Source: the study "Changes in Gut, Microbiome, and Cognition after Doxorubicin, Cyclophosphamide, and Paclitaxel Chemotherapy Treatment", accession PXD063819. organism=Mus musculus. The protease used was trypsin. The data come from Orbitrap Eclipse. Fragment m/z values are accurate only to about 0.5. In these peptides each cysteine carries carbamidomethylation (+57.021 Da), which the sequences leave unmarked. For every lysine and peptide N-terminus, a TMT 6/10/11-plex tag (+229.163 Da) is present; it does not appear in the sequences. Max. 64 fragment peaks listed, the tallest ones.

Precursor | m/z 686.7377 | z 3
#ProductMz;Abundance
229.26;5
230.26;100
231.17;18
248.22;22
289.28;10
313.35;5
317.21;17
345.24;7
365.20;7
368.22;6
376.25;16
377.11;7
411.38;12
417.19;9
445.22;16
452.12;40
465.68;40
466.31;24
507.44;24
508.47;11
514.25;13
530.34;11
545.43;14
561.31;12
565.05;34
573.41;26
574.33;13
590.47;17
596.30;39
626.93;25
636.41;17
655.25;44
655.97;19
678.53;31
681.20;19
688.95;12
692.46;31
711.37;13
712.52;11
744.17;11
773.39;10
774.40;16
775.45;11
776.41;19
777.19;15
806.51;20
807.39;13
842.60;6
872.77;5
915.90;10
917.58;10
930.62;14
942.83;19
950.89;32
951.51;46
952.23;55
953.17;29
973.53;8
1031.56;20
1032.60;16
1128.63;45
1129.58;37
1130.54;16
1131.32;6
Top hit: SQQKPPQGIEMK [0.99]
Elemental formula: C82[13C]12H159N20[15N]3O25S; Monoisotopic mass: 2057.1912 Da; Mass error: +0.0 ppm; Intensity explained: 39%; Bonds covered: 10 of 11; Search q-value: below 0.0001; Source protein: Phosphoacetylglucosamine mutase (Pgm3, Q9CYR6); Observed mass: 2057.191 Da; Order taken from the database: P6-Q7
Peak labels: 289.28: a1, 317.21: b1, 376.25: y1, 417.19: a2, 445.22: b2, 465.68: b4²⁺, 507.44: y2, 508.47: y2+i, 545.43: a3, 565.05: y8²⁺, 573.41: b3, 574.33: b3+i, 626.93: b7²⁺, 636.41: y3, 655.25: b8²⁺, 776.41: b10²⁺, 806.51: y5, 807.39: y5+i, 930.62: b4, 1031.56: y7, 1032.60: y7+i, 1128.63: y8, 1129.58: y8+i